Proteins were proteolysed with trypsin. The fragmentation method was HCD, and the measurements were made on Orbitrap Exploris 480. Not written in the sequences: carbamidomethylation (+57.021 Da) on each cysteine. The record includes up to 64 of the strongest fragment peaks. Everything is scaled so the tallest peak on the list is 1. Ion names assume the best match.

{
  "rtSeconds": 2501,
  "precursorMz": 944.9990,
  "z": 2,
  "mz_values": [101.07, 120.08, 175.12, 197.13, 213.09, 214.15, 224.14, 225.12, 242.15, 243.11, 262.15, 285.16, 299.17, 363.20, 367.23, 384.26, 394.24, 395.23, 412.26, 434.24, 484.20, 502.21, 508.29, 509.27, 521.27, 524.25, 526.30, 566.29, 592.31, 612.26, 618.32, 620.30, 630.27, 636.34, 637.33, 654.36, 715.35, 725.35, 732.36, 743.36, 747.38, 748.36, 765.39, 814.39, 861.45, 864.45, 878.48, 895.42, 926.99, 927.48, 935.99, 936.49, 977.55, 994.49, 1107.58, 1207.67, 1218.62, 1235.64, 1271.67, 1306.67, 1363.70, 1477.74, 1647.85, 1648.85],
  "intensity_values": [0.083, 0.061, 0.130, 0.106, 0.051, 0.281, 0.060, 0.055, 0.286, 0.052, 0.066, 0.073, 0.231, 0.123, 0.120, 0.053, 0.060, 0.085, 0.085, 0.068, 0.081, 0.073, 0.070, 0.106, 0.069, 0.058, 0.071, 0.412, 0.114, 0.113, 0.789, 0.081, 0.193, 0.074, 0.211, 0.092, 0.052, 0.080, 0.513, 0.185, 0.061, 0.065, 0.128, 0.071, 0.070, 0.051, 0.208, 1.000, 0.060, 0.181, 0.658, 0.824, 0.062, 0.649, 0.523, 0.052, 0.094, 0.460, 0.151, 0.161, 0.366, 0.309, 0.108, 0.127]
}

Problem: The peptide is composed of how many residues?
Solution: A total of 18 residues.

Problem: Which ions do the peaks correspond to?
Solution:
175.12,y1+
262.15,y2+
363.20,y3+
434.24,y4+
521.27,y5+
618.32,y6+
732.36,y7+
895.42,y8+
994.49,y9+
1107.58,y10+
1235.64,y11+
1306.67,y12+
1363.70,y13+
1477.74,y14+
1647.85,y16+
242.15,b2+
299.17,b3+
412.26,b4+
526.30,b5+
654.36,b7+
1271.67,b12+
1218.62,y11-NH3+
224.14,b2-H2O+
225.12,b2-NH3+
394.24,b4-H2O+
395.23,b4-NH3+
508.29,b5-H2O+
509.27,b5-NH3+
566.29,b6-NH3+
636.34,b7-H2O+
637.33,b7-NH3+
765.39,b8-NH3+
878.48,b9-NH3+
101.07,a1+
214.15,a2+
384.26,a4+
935.99,prec-H2O++
243.11,NGA internal
285.16,GLN internal
936.49,prec-H2O++ isotope
1648.85,y16+ isotope

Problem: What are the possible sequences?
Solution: QLGLNGAQLVYNPSATSR (99%)

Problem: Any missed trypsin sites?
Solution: No, none.

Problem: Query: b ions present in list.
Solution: b2, b3, b4, b5, b7 and b12.

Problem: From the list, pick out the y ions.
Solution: y1, y2, y3, y4, y5, y6, y7, y8, y9, y10, y11, y12, y13, y14 and y16.